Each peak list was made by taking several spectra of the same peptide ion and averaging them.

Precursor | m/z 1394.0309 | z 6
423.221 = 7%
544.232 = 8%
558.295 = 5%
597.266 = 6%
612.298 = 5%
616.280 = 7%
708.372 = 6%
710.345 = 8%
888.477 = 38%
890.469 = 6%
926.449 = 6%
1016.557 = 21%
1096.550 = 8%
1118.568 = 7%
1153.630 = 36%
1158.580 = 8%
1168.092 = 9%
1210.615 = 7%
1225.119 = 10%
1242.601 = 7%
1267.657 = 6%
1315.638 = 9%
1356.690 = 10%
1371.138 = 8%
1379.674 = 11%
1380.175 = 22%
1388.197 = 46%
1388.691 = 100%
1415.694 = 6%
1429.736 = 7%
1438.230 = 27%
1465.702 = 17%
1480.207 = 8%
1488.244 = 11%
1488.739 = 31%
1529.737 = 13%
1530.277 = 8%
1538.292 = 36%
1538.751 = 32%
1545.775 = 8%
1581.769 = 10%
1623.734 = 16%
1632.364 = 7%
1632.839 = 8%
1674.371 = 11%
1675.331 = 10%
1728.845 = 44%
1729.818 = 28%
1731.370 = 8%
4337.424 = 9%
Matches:
1. STSGGTAALGC(+57.02)LVKDYFPEPVTVSWNSGALTSGVHTFPAVLQSSGLYSLSSVVTVPSSSLGTQ(+0.98)TYIC(+57.02)NVNHKPSNTKVDK - 0.25
2. STSGGTAALGC(+57.02)LVKDYFPEPVTVSWNSGALTSGVHTFPAVLQSSGLYSLSSVVTVPSSSLGTQTYIC(+57.02)N(+0.98)VNHKPSNTKVDK - 0.20
3. STSGGTAALGC(+57.02)LVKDYFPEPVTVSWNSGALTSGVHTFPAVLQSSGLYSLSSVVTVPSSSLGTQTYIC(+57.02)NVN(+0.98)HKPSNTKVDK - 0.10
4. something else - 0.45
Peak annotations under the best match:
  423.221 y11+++
  544.232 b7-H2O
  888.477 y8
  1016.557 y9
  1153.630 y10
  1210.615 b24-H2O++
  1267.657 y11
  1379.674 y25-H2O++
  1380.175 y25-NH3++
  1388.691 y25++
  1429.736 y26-NH3++
  1438.230 y26++
  1480.207 y27-NH3++
  1488.739 y27++
  1529.737 y28-NH3++
  1538.292 y28++
  1581.769 b16
  1623.734 y14-NH3
  1728.845 b17
  1731.370 y32++

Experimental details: Precursors were fragmented using HCD.